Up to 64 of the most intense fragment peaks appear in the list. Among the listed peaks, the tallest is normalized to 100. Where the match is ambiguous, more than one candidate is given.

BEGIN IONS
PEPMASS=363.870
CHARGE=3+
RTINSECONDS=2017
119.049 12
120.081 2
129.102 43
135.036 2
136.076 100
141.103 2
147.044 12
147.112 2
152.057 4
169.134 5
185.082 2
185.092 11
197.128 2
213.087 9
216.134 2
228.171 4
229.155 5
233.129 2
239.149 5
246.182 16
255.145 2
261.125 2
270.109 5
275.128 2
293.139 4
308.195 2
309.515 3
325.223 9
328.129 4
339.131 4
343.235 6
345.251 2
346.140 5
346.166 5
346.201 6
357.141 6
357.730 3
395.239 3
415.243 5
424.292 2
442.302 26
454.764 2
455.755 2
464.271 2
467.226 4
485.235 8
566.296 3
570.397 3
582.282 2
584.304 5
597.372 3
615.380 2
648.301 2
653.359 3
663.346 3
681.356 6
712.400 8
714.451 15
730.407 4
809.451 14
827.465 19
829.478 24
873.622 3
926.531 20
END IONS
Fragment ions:
136.08	immonium Y
169.13	internal-PV-CO
185.09	internal-PD-CO
197.13	internal-PV
213.09	internal-PD
216.13	internal-SK
228.17	y2-H2O
229.16	y2-NH3
233.13	a2
246.18	y2
261.13	b2
270.11	internal-PDG
309.52	y9³⁺
325.22	internal-KPV
345.25	y3
357.14	internal-PDGS
357.73	y7²⁺
415.24	y8²⁺
424.29	y4-H2O
442.30	y4
454.76	y9-H2O²⁺
485.24	internal-PDGSK
570.40	y5
648.30	b6
714.45	y7
829.48	y8
926.53	y9
Possible identities:
#1 YPDGSKPVKV [almost certain, 99%]
PTMs: none
Elemental formula: C50H80N12O15
Intensity explained: 58%
Cleavages seen: 7 of 9
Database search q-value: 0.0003
Neutral mass: 1088.588 Da

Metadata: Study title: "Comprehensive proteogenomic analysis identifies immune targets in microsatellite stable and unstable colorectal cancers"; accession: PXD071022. The sample was sourced from Homo sapiens. No protease digestion was performed before the peptides were measured. Which instrument? Orbitrap Ascend.